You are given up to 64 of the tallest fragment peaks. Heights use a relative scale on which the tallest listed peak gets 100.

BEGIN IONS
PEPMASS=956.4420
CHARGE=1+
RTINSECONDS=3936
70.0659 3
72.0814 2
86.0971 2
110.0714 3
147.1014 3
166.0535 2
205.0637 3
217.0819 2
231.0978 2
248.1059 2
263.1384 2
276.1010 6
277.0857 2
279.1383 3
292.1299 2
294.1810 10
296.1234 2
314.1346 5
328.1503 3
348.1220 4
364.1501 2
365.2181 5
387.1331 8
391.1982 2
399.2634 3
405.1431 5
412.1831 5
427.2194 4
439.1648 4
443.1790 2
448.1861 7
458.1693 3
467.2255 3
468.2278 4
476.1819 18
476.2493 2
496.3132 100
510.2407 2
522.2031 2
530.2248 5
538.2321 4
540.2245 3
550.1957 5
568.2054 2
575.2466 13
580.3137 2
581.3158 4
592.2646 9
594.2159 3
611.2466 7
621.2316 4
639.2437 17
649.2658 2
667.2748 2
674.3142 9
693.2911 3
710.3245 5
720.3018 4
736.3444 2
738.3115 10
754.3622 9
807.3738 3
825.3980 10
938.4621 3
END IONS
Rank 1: AEM[+15.9949]GAYVSL
Reliability: 99%
Modified residues: oxidation on M3
Theoretical neutral mass: 955.4321 Da
Matched intensity: 31%
Bond coverage: 5 of 8
Taxon: Homo sapiens
What each peak is:
| m/z | ion |
|---|---|
| 72.0814 | imm. V |
| 86.0971 | imm. L/I |
| 348.1220 | b3 |
| 387.1331 | b4-H2O |
| 405.1431 | b4 |
| 412.1831 | b5-CH4SO |
| 448.1861 | a5 |
| 458.1693 | b5-H2O |
| 476.1819 | b5 |
| 575.2466 | b6-CH4SO |
| 611.2466 | a6 |
| 621.2316 | b6-H2O |
| 639.2437 | b6 |
| 674.3142 | b7-CH4SO |
| 720.3018 | b7-H2O |
| 738.3115 | b7 |

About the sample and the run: The analysed material came from Homo sapiens. Conditions of this sample: strain: HMy2.C1R transfected with HLA-B*40:02; material: B lymphoblastoid cells; extract: HLA class I-bound peptides (W6/32 immunoaffinity, acid elution). Sample preparation did not include digestion with a protease. Acquisition details: instrument Q Exactive, fragmentation HCD.